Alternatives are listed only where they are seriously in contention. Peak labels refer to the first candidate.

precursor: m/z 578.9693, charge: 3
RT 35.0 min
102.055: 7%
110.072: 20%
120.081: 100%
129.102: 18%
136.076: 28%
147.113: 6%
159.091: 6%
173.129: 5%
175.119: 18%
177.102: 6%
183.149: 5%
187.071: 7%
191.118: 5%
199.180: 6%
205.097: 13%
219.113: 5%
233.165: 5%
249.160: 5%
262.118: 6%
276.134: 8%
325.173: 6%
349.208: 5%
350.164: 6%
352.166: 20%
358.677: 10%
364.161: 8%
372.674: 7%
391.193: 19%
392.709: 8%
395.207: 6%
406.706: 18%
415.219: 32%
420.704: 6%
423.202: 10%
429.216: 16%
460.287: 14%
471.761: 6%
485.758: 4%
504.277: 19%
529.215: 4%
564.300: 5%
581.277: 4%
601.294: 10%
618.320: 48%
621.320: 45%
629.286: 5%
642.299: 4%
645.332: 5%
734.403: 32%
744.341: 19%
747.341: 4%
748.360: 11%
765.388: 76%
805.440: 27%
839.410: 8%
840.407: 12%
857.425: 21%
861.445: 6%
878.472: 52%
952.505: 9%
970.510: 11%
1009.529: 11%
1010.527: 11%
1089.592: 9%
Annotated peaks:
- 102.055: imm E
- 110.072: imm H
- 120.081: imm F
- 136.076: imm Y
- 175.119: y1
- 177.102: b3++
- 262.118: int(FN)
- 364.161: b7-NH3++
- 372.674: b7++
- 391.193: y3
- 420.704: b8-NH3++
- 429.216: b8++
- 485.758: b9++
- 504.277: y4
- 581.277: b6
- 601.294: y5-NH3
- 618.320: y5
- 744.341: b7
- 748.360: y6-NH3
- 765.388: y6
- 839.410: b8-H2O
- 840.407: b8-NH3
- 857.425: b8
- 861.445: y7-NH3
- 878.472: y7
- 952.505: b9-H2O
- 970.510: b9
Likeliest peptide: SKHGGNYLLFNLSER
Confidence: 98%
Modifications: none | Theoretical neutral mass: 1733.8849 Da | Precursor error: +0.7 ppm | Intensity explained: 58% | Bond coverage: 9 of 14 | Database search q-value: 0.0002 | Source protein: Tensin-1 (TNS1, Q9HBL0) | Protein positions: 174-188 | Protein's organism: Homo sapiens | Precursor neutral mass: 1733.886 Da

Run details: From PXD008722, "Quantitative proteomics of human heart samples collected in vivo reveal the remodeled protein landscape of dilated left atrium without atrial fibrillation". Species: Homo sapiens. Recorded for this sample: material: right atrium biopsy; clinical group: mitral valve regurgitation; fraction: 5. The proteins underwent trypsin digestion. Acquisition: HCD on Q Exactive.